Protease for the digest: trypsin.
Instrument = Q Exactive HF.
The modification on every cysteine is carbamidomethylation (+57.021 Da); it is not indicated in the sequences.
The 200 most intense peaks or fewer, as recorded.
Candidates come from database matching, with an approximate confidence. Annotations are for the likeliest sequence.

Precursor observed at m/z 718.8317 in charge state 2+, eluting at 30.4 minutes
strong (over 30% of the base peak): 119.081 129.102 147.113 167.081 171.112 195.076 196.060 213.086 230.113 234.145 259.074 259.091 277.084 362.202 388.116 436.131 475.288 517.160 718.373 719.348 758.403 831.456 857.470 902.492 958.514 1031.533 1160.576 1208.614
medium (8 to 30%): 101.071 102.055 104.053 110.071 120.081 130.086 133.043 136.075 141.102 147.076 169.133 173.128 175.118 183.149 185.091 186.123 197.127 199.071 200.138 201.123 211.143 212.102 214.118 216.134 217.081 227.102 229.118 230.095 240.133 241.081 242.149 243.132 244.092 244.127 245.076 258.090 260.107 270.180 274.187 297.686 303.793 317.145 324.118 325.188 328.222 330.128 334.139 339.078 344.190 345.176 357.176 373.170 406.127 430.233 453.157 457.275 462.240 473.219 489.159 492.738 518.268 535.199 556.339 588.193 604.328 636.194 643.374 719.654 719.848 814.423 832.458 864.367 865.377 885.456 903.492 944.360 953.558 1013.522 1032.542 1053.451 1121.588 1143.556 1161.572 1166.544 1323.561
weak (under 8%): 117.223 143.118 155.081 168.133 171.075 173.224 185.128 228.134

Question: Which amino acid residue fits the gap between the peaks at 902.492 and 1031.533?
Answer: A gap of 129.041 fits glutamate (E), residue mass 129.043.

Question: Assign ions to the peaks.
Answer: y1 +K = 147.113, y2 +S = 234.145, y3 +Q = 362.202, y4 +L = 475.288, y5 +E = 604.328, y7 +LN = 831.456, y8 +A = 902.492, y9 +E = 1031.533, y10 +E = 1160.576, b2 +EM(ox) = 277.084, b3 +E = 406.127, y1-H2O = 129.102, y1-NH3 = 130.086, y2-H2O = 216.134, y3-H2O = 344.190, y3-NH3 = 345.176, y4-H2O = 457.275, y7-NH3 = 814.423, y9-H2O = 1013.522, y10-NH3 = 1143.556, b2-CH4SO = 213.086, b2-H2O = 259.074, b3-H2O = 388.116, b4-H2O = 517.160, b5-H2O = 588.193, b8-H2O = 944.360, a1 = 102.055, internal EEA = 330.128, internal LNE = 357.176, imm(Q) = 101.071, imm(M) = 104.053, y7 isotope = 832.458, y8 isotope = 903.492, y9 isotope = 1032.542, y10 isotope = 1161.572

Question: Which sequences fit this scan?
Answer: EM(ox)EEALNELQSK
Estimated confidence: almost certain